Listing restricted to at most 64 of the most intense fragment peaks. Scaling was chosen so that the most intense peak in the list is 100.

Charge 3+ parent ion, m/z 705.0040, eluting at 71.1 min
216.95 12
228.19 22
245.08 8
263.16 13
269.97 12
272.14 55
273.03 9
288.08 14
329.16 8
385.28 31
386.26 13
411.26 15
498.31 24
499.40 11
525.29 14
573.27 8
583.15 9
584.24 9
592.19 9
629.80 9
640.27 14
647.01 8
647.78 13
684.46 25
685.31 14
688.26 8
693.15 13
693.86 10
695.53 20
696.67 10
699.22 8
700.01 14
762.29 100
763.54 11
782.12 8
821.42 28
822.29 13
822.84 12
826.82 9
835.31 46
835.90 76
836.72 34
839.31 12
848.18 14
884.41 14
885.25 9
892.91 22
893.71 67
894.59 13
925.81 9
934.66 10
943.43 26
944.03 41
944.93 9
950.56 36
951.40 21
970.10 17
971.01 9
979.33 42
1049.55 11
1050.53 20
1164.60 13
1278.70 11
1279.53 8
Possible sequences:
1) GVATDFDENDVEHWLLPR (almost certain, 99%)
Modified residues: none; Chemical formula: C94H137N25O31; Theoretical neutral mass: 2111.9912 Da; Precursor mass error: -0.5 ppm; Share of listed intensity explained: 60%; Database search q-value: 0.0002; Protein match: Glycylpeptide N-tetradecanoyltransferase 1 (NMT1, Q9LTR9); Protein positions: 297-314; Protein's organism: Arabidopsis thaliana; Termini: one end was not made by the enzyme
Labelled peaks:
m/z 272.14: y2
m/z 385.28: y3
m/z 498.31: y4
m/z 684.46: y5
m/z 821.42: y6
m/z 411.26: y6++
m/z 950.56: y7
m/z 1049.55: y8
m/z 525.29: y8++
m/z 1164.60: y9
m/z 583.15: y9++
m/z 1278.70: y10
m/z 762.29: y12++
m/z 835.90: y13++
m/z 892.91: y14++
m/z 943.43: y15++
m/z 979.33: y16++
m/z 228.19: b3
m/z 329.16: b4
m/z 835.31: b8
m/z 647.01: b12++
m/z 695.53: y11-H2O++
m/z 688.26: b7-H2O
m/z 970.10: b17++ or y16-H2O++
m/z 699.22: precursor-H2O+++
m/z 499.40: y4 isotope
m/z 685.31: y5 isotope
m/z 822.29: y6 isotope
m/z 951.40: y7 isotope
m/z 1279.53: y10 isotope

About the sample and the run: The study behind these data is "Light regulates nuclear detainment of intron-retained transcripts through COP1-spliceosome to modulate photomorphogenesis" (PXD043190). Species of origin: Arabidopsis thaliana. Sample conditions: genotype: DCS6 overexpression (YFP tag); treatment: immunoprecipitation bait DCS6 (YFP tag). Enzyme used for proteolysis: trypsin. Fragmentation was carried out by HCD, with Orbitrap Fusion as the instrument. Fragment m/z values are accurate only to about 0.5.